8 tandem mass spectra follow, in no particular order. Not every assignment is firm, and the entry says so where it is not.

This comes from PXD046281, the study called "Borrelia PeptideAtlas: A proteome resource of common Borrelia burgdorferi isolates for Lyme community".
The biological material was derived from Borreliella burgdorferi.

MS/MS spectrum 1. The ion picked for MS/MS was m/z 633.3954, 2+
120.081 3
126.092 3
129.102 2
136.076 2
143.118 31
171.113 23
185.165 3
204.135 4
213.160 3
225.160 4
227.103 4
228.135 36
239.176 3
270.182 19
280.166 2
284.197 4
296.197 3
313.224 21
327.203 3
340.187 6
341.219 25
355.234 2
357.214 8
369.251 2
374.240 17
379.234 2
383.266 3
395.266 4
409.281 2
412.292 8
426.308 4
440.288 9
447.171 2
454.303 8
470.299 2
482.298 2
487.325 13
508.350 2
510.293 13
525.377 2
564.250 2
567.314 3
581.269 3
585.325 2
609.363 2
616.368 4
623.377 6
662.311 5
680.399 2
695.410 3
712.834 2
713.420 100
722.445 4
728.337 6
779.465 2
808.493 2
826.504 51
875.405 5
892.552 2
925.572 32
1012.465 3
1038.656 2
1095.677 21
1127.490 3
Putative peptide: no peptide assigned

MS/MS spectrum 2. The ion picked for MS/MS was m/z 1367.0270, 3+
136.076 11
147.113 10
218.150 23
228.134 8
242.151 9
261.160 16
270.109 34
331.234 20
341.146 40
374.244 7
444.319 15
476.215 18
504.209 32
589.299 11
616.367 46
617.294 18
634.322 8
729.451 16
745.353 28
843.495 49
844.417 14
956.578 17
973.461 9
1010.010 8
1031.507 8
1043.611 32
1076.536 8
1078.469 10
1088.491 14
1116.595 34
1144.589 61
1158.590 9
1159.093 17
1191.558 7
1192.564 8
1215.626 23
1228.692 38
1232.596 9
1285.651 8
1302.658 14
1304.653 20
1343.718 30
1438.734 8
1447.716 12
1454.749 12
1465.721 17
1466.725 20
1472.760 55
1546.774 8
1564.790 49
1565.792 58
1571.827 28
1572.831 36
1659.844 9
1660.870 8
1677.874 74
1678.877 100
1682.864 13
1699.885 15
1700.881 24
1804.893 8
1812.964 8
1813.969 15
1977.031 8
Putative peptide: no confident match

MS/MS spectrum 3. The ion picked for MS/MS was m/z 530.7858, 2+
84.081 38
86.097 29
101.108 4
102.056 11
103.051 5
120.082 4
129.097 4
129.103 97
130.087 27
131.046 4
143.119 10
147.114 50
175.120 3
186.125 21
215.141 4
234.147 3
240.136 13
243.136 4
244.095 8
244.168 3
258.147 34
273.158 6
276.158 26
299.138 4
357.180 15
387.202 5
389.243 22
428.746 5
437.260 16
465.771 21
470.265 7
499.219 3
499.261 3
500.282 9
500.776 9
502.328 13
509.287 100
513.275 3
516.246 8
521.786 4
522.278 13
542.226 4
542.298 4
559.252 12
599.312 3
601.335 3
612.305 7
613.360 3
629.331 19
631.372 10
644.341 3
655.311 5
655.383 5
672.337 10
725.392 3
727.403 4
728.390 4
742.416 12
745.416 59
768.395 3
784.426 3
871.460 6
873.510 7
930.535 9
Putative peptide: [Acetyl]-SGKNEILEK at M+1
How sure: very high
What each peak is: 147.11 -> y1 +K | 276.16 -> y2 +E | 389.24 -> y3 +L | 502.33 -> y4 +I | 631.37 -> y5 +E | 745.42 -> y6 +N | 873.51 -> y7 +K | 437.26 -> y7 2+ | 930.54 -> y8 +G | 465.77 -> y8 2+ | 784.43 -> b7 | 129.10 -> y1-H2O | 130.09 -> y1-NH3 | 258.15 -> y2-H2O | 613.36 -> y5-H2O | 727.40 -> y6-H2O | 728.39 -> y6-NH3 | 428.75 -> y7-NH3 2+ | 102.06 -> a1 | 186.13 -> internal-GK | 215.14 -> internal-EI-CO | 243.14 -> internal-EI | 244.10 -> internal-NE | 357.18 -> internal-NEI | 470.27 -> internal-NEIL | 84.08 -> immonium K-NH3 | 86.10 -> immonium L/I | 101.11 -> immonium K

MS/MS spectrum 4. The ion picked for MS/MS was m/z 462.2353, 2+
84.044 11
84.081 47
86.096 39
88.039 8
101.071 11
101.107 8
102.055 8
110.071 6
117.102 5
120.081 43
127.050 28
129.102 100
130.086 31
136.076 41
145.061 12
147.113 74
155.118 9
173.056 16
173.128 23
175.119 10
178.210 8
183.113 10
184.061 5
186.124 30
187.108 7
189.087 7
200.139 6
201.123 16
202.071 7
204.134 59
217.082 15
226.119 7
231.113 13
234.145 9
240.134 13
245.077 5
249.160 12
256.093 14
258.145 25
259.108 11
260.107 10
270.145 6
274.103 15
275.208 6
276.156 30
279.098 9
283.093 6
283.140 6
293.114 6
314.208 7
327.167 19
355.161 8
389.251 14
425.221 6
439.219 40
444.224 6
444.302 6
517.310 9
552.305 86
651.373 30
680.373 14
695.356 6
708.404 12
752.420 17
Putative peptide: [Acetyl]-EISLYEK
How sure: high
What each peak is: 147.11 -> y1 +K | 276.16 -> y2 +E | 439.22 -> y3 +Y | 552.31 -> y4 +L | 752.42 -> y6 +IS | 129.10 -> y1-H2O | 130.09 -> y1-NH3 | 258.15 -> y2-H2O | 314.21 -> internal-ISL | 84.04 -> immonium E-H2O | 84.08 -> immonium K-NH3 | 86.10 -> immonium L/I | 101.11 -> immonium K | 102.06 -> immonium E | 136.08 -> immonium Y

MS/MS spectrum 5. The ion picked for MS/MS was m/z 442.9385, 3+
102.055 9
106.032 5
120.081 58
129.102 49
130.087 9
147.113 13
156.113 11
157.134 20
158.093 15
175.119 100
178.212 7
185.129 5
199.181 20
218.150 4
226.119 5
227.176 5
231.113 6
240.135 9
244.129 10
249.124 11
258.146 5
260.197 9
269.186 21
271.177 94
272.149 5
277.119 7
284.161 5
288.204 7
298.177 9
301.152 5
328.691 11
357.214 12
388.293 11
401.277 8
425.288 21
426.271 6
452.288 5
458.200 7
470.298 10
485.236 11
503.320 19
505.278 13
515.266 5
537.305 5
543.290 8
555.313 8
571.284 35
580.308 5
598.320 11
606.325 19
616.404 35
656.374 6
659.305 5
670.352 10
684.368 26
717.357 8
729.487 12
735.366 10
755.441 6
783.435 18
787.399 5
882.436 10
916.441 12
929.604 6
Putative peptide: none found

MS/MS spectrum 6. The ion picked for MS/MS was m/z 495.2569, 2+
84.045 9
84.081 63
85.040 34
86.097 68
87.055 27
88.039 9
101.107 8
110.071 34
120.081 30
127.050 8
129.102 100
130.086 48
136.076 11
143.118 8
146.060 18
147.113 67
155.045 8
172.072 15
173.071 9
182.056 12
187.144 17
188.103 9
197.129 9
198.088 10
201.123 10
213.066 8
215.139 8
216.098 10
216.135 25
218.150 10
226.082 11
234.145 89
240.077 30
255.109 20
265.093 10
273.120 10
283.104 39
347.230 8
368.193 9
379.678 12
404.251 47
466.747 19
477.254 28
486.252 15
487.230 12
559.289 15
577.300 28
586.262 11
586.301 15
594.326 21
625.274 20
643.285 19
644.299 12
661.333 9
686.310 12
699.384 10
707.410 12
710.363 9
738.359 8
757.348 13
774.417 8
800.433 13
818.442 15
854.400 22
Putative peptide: ELN[Deamidated]LDGLSK
How sure: high
What each peak is: 147.11 -> y1 +K | 234.15 -> y2 +S | 347.23 -> y3 +L | 404.25 -> y4 +G | 129.10 -> y1-H2O | 130.09 -> y1-NH3 | 216.14 -> y2-H2O | 215.14 -> a2 | 486.25 -> prec-H2O 2+ | 84.05 -> immonium E-H2O | 84.08 -> immonium K-NH3 | 86.10 -> immonium L/I | 88.04 -> immonium D | 101.11 -> immonium K

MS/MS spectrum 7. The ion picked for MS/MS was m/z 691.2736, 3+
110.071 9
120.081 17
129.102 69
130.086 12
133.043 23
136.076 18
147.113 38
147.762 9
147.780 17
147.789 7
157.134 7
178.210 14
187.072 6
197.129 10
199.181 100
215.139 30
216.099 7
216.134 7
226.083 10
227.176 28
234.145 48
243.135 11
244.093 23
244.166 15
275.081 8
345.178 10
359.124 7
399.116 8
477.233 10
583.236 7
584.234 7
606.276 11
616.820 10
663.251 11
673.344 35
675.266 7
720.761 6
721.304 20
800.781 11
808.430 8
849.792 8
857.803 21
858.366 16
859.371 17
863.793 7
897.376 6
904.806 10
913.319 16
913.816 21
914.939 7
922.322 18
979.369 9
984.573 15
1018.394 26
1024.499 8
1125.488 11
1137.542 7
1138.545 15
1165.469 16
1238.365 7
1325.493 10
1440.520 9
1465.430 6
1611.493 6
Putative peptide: no confident match

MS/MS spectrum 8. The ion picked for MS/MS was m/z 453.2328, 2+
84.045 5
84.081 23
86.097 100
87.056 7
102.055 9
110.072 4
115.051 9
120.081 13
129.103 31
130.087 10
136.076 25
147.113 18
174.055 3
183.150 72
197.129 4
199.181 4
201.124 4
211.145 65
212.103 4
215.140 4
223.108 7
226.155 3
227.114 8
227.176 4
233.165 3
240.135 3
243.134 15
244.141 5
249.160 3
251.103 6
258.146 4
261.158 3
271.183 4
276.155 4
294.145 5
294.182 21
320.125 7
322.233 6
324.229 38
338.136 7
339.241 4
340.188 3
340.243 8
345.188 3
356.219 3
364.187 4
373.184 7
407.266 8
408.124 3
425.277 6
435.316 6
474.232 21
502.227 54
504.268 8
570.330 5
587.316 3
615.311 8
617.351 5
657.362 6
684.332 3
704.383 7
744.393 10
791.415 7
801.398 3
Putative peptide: [Acetyl]-ASSLDLEK at M+1
How sure: high
What each peak is: 147.11 -> y1 +K | 276.16 -> y2 +E | 504.27 -> y4 +DL | 617.35 -> y5 +L | 704.38 -> y6 +S | 791.42 -> y7 +S | 129.10 -> y1-H2O | 130.09 -> y1-NH3 | 258.15 -> y2-H2O | 84.05 -> immonium E-H2O | 84.08 -> immonium K-NH3 | 86.10 -> immonium L/I | 102.06 -> immonium E